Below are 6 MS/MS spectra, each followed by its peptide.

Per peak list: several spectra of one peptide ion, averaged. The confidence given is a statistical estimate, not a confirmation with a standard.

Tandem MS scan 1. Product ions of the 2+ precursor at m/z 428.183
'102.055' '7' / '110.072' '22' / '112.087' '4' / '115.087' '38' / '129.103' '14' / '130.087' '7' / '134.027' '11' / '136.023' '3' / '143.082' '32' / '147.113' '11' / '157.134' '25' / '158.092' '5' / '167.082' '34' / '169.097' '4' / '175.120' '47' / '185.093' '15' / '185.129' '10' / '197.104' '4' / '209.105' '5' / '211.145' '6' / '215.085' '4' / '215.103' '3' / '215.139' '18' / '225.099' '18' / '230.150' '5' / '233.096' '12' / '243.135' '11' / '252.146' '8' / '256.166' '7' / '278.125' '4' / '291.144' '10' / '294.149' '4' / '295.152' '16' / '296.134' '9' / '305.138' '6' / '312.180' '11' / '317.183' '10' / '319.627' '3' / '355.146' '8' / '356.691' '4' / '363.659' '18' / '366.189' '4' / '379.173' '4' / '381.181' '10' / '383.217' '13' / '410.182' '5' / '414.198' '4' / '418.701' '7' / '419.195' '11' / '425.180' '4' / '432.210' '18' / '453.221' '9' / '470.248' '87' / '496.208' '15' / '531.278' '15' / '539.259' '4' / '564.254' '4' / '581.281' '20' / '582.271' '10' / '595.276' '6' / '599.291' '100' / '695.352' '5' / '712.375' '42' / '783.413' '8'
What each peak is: 147.11 (y1); 294.15 (y2); 381.18 (y3); 496.21 (y4); 595.28 (y5); 363.66 (y6++); 129.10 (y1-H2O); 130.09 (y1-NH3); 230.15 (y2-CH4SO); 317.18 (y3-CH4SO); 432.21 (y4-CH4SO); 531.28 (y5-CH4SO); 355.15 (y6-NH3++); 102.06 (a1); 233.10 (a2)
Top candidate: EMVDSM[Oxidation]K - high
Calculated mass: 854.3514 Da
Source protein: NAD(P) transhydrogenase subunit alpha (pntA, P07001)
Residues whose order the peaks leave open: none

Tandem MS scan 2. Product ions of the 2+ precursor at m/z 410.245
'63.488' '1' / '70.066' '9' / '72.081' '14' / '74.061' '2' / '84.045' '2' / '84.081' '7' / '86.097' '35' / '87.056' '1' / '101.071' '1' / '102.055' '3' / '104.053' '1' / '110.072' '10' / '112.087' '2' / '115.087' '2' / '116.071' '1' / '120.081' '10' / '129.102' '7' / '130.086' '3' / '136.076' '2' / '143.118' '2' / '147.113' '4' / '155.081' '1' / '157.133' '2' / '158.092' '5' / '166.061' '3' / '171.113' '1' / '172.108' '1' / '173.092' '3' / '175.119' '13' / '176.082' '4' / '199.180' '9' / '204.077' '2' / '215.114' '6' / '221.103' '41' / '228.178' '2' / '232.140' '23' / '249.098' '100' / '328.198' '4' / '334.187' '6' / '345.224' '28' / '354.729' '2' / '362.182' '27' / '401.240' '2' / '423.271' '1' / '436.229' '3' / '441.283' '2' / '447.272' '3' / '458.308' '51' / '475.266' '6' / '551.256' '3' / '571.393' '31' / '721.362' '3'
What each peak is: 175.12 (y1); 232.14 (y2); 345.22 (y3); 458.31 (y4); 571.39 (y5); 354.73 (y6++); 249.10 (b2); 362.18 (b3); 475.27 (b4); 158.09 (y1-NH3); 215.11 (y2-NH3); 328.20 (y3-NH3); 441.28 (y4-NH3); 84.05 (a1); 221.10 (a2); 334.19 (a3); 447.27 (a4); 401.24 (precursor-H2O++); 143.12 (internal LG-CO); 171.11 (internal LG); 86.10 (immonium L/I); 110.07 (immonium H); 112.09 (immonium R-NH3)
Top candidate: E[Glu->pyro-Glu]HILLGR - very high
Calculated mass: 818.4763 Da
Residues whose order the peaks leave open: none

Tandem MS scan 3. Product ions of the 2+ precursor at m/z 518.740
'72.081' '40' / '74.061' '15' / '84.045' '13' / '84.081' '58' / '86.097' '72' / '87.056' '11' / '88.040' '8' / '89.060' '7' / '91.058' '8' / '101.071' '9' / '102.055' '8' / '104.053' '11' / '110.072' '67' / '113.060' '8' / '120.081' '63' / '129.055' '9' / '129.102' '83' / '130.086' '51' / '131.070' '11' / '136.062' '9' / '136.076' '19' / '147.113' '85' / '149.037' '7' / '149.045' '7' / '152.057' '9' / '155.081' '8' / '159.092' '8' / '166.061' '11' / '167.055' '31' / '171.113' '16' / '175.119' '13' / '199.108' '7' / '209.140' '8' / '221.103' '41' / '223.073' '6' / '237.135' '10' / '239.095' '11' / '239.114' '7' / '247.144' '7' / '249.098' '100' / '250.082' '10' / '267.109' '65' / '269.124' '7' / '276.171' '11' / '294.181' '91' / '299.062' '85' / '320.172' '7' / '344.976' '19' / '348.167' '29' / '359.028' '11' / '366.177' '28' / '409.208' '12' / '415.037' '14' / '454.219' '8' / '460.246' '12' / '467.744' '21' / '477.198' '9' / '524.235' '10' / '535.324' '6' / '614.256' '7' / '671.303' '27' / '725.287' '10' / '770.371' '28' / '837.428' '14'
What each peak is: 147.11 (y1); 294.18 (y2); 409.21 (y3); 524.24 (y4); 671.30 (y5); 770.37 (y6); 454.22 (y7++); 267.11 (b2); 366.18 (b3); 129.10 (y1-H2O); 130.09 (y1-NH3); 276.17 (y2-H2O); 249.10 (b2-H2O); 348.17 (b3-H2O); 725.29 (b6-H2O); 102.06 (a1); 239.11 (a2); 209.14 (internal HV-CO); 237.14 (internal HV); 247.14 (internal VF); 477.20 (internal VFDD); 72.08 (immonium V); 84.05 (immonium E-H2O); 84.08 (immonium K-NH3); 88.04 (immonium D); 110.07 (immonium H); 120.08 (immonium F)
Top candidate: EHVFDDFK - very high
Calculated mass: 1035.4662 Da
Source protein: Peroxiredoxin Bcp (bcp, P0AE52)
Residues whose order the peaks leave open: none

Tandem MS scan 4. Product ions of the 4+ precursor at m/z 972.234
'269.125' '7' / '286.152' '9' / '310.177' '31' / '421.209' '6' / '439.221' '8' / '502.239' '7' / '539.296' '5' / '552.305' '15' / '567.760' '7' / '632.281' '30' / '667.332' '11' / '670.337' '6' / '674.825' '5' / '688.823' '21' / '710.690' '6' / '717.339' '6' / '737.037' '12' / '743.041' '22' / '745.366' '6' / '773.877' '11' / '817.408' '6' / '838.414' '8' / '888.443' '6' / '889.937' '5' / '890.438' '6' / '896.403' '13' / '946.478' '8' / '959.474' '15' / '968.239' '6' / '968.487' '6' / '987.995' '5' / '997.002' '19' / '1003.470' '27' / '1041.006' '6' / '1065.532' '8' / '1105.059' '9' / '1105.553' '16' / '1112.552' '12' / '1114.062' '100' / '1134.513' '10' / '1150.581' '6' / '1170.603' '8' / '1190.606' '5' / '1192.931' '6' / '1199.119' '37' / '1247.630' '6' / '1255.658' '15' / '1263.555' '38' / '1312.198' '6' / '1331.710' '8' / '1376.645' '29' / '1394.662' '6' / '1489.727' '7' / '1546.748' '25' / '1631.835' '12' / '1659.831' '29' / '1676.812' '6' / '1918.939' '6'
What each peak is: 310.18 (y2); 439.22 (y3); 552.31 (y4); 667.33 (y5); 896.40 (y7); 1394.66 (y11); 889.94 (y15++); 946.48 (y16++); 997.00 (y17++); 1065.53 (y18++); 710.69 (y18+++); 1114.06 (y19++); 743.04 (y19+++); 1170.60 (y20++); 1199.12 (y21++); 1255.66 (y22++); 1312.20 (y23++); 286.15 (b2); 539.30 (b5); 670.34 (b6); 817.41 (b7); 888.44 (b8); 1003.47 (b9); 502.24 (b9++); 1134.51 (b10); 567.76 (b10++); 1263.56 (b11); 632.28 (b11++); 1376.65 (b12); 688.82 (b12++); 1489.73 (b13); 745.37 (b13++); 1546.75 (b14); 773.88 (b14++); 1659.83 (b15); 1192.93 (b32+++); 421.21 (y3-H2O); 988.00 (y17-H2O++); 1105.06 (y19-H2O++); 1105.55 (y19-NH3++); 1190.61 (y21-NH3++); 269.13 (b2-NH3); 1631.84 (a15); 890.44 (y15++ 13C)
Top candidate: ERPGVMFADMELIGIPHTIVLGDRNLDNDDIEYK - very high
Calculated mass: 3884.9077 Da
Source protein: Proline--tRNA ligase (proS, P16659)
Residues whose order the peaks leave open: E1-R2, P3-V5, V20-D23, R24-D27, N28-D29, Y33-K34

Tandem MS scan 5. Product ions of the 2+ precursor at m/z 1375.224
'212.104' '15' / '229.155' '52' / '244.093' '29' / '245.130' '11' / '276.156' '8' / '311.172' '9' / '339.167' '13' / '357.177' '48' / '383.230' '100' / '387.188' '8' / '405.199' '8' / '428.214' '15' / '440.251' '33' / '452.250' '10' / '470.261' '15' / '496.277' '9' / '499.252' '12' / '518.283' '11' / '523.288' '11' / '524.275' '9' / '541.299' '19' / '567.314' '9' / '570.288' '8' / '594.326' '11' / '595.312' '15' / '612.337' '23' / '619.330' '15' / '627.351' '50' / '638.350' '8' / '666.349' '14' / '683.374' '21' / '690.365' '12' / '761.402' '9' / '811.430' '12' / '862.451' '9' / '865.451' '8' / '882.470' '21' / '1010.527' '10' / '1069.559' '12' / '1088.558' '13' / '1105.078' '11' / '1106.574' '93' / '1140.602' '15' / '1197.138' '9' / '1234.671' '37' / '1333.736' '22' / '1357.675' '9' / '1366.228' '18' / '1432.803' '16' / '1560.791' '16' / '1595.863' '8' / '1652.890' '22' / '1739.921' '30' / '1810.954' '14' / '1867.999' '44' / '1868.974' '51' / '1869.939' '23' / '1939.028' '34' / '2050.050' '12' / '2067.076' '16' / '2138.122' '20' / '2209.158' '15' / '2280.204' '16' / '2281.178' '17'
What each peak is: 276.16 (y2); 405.20 (y3); 518.28 (y4); 619.33 (y5); 690.37 (y6); 761.40 (y7); 862.45 (y8); 1106.57 (y10); 1234.67 (y11); 1333.74 (y12); 1432.80 (y13); 1595.86 (y14); 1652.89 (y15); 1739.92 (y16); 1810.95 (y17); 1868.00 (y18); 1939.03 (y19); 2067.08 (y20); 2138.12 (y21); 1069.56 (y21++); 2209.16 (y22); 1105.08 (y22++); 2280.20 (y23); 1140.60 (y23++); 1197.14 (y24++); 244.09 (b2); 357.18 (b3); 470.26 (b4); 541.30 (b5); 612.34 (b6); 683.37 (b7); 811.43 (b8); 882.47 (b9); 1010.53 (b11); 387.19 (y3-H2O); 1088.56 (y10-H2O); 2050.05 (y20-NH3); 339.17 (b3-H2O); 452.25 (b4-H2O); 523.29 (b5-H2O); 524.28 (b5-NH3); 594.33 (b6-H2O); 595.31 (b6-NH3); 666.35 (b7-NH3); 1366.23 (precursor-H2O++); 245.13 (internal PF); 1868.97 (y18 13C); 2281.18 (y23 13C)
Top candidate: ENIIAAAQAGASGYVVKPFTAATLEEK - very high
Calculated mass: 2748.4334 Da
Source protein: Chemotaxis protein CheY (cheY, P0AE67)
Residues whose order the peaks leave open: E1-N2, P18-F19, E26-K27

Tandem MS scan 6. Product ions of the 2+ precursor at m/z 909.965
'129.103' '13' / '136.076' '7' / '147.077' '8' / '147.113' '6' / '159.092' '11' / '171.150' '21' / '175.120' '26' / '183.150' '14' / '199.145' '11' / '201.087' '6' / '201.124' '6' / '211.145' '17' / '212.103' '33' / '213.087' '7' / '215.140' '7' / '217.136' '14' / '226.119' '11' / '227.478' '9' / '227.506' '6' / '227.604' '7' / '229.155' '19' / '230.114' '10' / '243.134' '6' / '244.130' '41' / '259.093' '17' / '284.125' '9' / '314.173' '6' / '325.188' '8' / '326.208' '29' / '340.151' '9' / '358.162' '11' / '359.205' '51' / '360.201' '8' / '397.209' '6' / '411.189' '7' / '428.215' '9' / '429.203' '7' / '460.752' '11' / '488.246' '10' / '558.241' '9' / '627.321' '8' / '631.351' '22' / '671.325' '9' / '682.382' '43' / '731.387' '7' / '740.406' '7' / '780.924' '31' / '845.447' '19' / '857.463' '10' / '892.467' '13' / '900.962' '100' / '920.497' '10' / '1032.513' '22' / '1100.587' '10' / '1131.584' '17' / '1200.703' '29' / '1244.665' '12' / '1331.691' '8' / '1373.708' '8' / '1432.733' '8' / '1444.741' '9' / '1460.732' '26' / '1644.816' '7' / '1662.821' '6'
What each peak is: 175.12 (y1); 359.21 (y3); 488.25 (y4); 920.50 (y7); 460.75 (y7++); 631.35 (y10++); 731.39 (y12++); 780.92 (y13++); 845.45 (y14++); 259.09 (b2); 358.16 (b3); 429.20 (b4); 558.24 (b5); 671.33 (b6); 1331.69 (b11); 1460.73 (b12); 1644.82 (b14); 627.32 (y5-NH3); 740.41 (y6-NH3); 1032.51 (y8-NH3); 1131.58 (y9-NH3); 1244.67 (y10-NH3); 1373.71 (y11-NH3); 1444.74 (y12-NH3); 340.15 (b3-H2O); 411.19 (b4-H2O); 1432.73 (a12); 900.96 (precursor-H2O++); 201.09 (internal AE); 215.14 (internal EL-CO); 243.13 (internal EL); 314.17 (internal AEL); 136.08 (immonium Y)
Top candidate: EEVAELVEYLREPSR - very high
Calculated mass: 1817.9159 Da
Source protein: ATP-dependent zinc metalloprotease FtsH (ftsH, P0AAI3)
Residues whose order the peaks leave open: V7-E8, Y9-R11, P13-S14

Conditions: The sample is from Escherichia coli. Precursor fragmentation: HCD.